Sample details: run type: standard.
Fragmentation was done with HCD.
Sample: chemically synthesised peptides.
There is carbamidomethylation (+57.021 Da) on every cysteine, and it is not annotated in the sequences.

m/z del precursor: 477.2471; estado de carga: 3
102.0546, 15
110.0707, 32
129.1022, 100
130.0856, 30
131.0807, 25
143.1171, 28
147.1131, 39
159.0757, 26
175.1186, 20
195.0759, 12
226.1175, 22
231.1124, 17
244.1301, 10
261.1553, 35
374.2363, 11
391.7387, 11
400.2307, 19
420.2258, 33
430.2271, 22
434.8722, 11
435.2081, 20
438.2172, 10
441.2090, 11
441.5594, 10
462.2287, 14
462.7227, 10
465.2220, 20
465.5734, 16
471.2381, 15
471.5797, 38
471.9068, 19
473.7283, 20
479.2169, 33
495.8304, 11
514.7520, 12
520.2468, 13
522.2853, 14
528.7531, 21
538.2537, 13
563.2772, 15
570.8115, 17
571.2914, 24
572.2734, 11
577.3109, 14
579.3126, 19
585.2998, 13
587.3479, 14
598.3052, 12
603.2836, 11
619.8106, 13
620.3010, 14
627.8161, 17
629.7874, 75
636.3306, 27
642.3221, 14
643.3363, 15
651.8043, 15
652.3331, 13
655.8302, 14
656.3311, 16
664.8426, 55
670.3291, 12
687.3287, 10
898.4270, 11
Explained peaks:
110.07	imm H
129.10	y1-H2O
130.09	y1-NH3
131.08	y2++
147.11	y1
159.08	b2
244.13	y2-NH3
261.16	y2
374.24	y3
471.24	p-H2O+++
471.58	p-NH3+++
479.22	b8++
520.25	b9-NH3++
522.29	y8++
528.75	b9++
579.31	y9++
585.30	b10++
587.35	y5
627.82	y10-NH3++
636.33	y10++
642.32	b11++
656.33	y11-NH3++
664.84	y11++
Candidates, best first: {"TGNNYRHNVINK": 0.99}
Mods: none; Molecular formula: C60H96N22O19; Calculated mass: 1428.7222 Da; Explained intensity: 47%; Bond coverage: 9 of 11; Neutral mass: 1428.719 Da